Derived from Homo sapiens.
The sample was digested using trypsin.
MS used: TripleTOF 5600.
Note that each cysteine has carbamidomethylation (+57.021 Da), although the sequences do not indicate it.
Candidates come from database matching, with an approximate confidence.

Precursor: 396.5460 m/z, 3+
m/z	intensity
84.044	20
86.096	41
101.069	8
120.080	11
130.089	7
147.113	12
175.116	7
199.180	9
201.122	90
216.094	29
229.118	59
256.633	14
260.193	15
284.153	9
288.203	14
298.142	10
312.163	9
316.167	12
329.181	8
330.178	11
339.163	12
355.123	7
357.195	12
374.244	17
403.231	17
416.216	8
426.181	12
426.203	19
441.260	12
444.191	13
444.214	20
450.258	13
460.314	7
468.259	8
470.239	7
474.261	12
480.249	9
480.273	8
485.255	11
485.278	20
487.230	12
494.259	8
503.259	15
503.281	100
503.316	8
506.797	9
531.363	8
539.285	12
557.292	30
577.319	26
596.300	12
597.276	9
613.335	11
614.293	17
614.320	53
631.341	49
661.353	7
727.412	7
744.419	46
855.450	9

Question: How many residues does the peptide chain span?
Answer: It contains 10 residues.

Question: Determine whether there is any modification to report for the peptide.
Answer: The answer is no.

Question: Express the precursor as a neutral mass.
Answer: That works out to 1186.616 Da: (m/z − 1.00728) × 3.

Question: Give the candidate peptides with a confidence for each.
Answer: DLSQLQENLK
P(correct): 0.99

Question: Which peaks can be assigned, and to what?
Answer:
147.113: y1
260.193: y2
374.244: y3
503.281: y4
631.341: y5
744.419: y6
229.118: b2
444.214: b4
557.292: b5
485.278: y4-H2O
613.335: y5-H2O
614.320: y5-NH3
727.412: y6-NH3
855.450: y7-NH3
298.142: b3-H2O
426.203: b4-H2O
539.285: b5-H2O
201.122: a2
416.216: a4
329.181: internal LSQ
84.044: E-H2O immonium
86.096: L/I immonium

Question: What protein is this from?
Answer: Cell division cycle and apoptosis regulator protein 1 (CCAR1, Q8IX12), residues 1089 to 1098.

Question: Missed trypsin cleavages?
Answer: No missed sites.

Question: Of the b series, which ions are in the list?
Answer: b2, b4 and b5.